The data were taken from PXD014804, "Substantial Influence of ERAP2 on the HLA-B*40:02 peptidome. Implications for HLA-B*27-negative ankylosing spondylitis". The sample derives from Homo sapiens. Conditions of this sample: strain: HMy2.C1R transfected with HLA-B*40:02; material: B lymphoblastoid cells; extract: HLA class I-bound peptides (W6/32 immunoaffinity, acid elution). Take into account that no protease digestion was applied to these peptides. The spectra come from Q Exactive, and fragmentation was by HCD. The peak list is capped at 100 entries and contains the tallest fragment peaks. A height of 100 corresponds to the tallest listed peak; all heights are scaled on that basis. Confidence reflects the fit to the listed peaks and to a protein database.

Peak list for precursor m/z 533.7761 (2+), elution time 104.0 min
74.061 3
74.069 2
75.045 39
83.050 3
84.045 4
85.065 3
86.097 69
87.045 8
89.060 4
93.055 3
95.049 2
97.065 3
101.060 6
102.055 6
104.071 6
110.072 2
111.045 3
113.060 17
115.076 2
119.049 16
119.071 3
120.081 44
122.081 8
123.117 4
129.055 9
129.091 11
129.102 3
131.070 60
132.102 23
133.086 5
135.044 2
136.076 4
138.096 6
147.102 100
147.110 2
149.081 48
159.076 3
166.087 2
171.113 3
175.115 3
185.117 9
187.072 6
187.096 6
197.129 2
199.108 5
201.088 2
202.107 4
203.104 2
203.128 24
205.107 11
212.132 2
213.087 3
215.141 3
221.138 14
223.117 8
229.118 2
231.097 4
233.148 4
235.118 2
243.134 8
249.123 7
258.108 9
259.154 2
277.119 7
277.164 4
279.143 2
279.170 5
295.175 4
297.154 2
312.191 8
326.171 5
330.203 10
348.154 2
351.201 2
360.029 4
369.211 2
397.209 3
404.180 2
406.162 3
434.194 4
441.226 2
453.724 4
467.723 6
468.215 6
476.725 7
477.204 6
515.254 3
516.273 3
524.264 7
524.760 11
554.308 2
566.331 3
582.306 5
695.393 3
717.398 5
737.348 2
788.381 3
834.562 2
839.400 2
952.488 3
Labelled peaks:
132.102	y1 +L
233.148	y2 +T
330.203	y3 +P
277.119	b2 +FE
406.162	b3 +E
737.348	b6 +AFL
215.141	y2-H2O
312.191	y3-H2O
249.123	a2
348.154	int EAF
74.061	imm(T)
84.045	imm(E-H2O)
86.097	imm(L/I)
102.055	imm(E)
120.081	imm(F)
ID: FEEAFLPTL (prob. 99%)
Calculated mass: 1065.5383 Da; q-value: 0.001; From protein: Condensin complex subunit 3 (NCAPG, Q9BPX3); Location: 770-778; Species: Homo sapiens